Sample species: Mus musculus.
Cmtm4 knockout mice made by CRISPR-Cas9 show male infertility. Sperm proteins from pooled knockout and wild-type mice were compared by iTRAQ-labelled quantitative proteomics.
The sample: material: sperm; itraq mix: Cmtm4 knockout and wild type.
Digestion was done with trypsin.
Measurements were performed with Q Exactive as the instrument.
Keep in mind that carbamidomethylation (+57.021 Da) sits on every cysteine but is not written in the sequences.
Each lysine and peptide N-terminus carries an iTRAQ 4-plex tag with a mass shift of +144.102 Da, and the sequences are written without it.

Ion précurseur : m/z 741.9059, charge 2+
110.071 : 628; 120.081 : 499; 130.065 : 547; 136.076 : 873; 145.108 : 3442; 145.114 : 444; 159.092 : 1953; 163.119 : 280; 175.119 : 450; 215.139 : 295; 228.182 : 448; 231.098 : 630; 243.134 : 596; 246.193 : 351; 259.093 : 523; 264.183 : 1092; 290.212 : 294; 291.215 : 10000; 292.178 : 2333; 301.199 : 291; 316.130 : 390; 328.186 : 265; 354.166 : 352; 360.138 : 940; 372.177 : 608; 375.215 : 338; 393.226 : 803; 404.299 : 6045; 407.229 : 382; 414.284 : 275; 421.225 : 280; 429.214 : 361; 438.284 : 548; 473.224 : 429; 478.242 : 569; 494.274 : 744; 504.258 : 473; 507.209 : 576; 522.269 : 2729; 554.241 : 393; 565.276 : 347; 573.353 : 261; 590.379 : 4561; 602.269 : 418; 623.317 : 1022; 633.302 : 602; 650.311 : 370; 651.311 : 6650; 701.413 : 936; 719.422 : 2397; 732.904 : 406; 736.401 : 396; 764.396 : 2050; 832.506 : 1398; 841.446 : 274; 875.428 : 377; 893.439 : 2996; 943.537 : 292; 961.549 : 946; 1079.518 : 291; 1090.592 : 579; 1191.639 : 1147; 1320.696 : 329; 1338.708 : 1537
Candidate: FTEEIEWLK
Conf.: high
Modified residues: only the fixed ones | Formula: C65[13C]6H107N13[15N]2O19 | Share of listed intensity explained: 85% | Backbone bonds with an ion: 8 of 8 | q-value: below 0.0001 | Source protein: Ropporin-1 (Ropn1, Q9ESG2) | Position in protein: 113-121 | Observed mass: 1481.797 Da | Order not fixed by the main ion series: none
Peak assignments:
ion	m/z
y1	291.215
y2	404.299
y3	590.379
y4	719.422
y5	832.506
y6	961.549
y7	1090.592
y8	1191.639
b1	292.178
b2	393.226
b3	522.269
b4	651.311
b5	764.396
b6	893.439
b7	1079.518
y3-NH3	573.353
y4-H2O	701.413
y6-H2O	943.537
b2-H2O	375.215
b3-H2O	504.258
b4-H2O	633.302
b6-H2O	875.428
a1	264.183
a3	494.274
a4	623.317
a5	736.401
parent-H2O^2	732.904
int EI-CO	215.139
int TE	231.098
int EI	243.134
int EE	259.093
int EW	316.130
int EEI-H2O	354.166
int TEE	360.138
int EEI	372.177
int IEW	429.214
int TEEI	473.224
immonium F	120.081
immonium W	159.092
whole tag	145.108